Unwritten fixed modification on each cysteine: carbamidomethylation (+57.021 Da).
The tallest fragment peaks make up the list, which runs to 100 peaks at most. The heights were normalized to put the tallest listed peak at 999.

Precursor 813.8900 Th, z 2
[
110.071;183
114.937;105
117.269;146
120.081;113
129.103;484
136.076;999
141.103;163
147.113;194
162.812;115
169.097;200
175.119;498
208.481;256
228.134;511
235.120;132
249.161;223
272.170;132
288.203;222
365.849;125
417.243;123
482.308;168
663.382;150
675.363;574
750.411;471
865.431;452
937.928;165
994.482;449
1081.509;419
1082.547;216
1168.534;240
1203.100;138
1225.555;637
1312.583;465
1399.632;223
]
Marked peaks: 1225.555 y11+ | 228.134 b2+ | 175.119 y1+ | 750.411 y6+ | 1312.583 y12+ | 865.431 y7+ | 994.482 y8+ | 1081.509 y9+ | 1168.534 y10+ | 1399.632 y13+ | 288.203 y2+ | 663.382 y5+ | 417.243 y3+ | 120.081 immonium F
Top hit: LNSSGSSEDSFVEIR (probable, 90%)
PTMs: none
Molecular formula: C67H107N19O28
Calculated mass: 1625.7533 Da
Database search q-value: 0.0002
Species: Homo sapiens
Measured neutral mass: 1625.765 Da

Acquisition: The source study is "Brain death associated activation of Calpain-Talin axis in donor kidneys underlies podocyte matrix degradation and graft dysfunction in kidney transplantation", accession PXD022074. The sample originates from Homo sapiens. Conditions of this sample: run type: fraction series; material: kidney cortex biopsy, pooled; fraction: gel slice 11. Proteins were proteolysed with trypsin. Recorded on Q Exactive HF.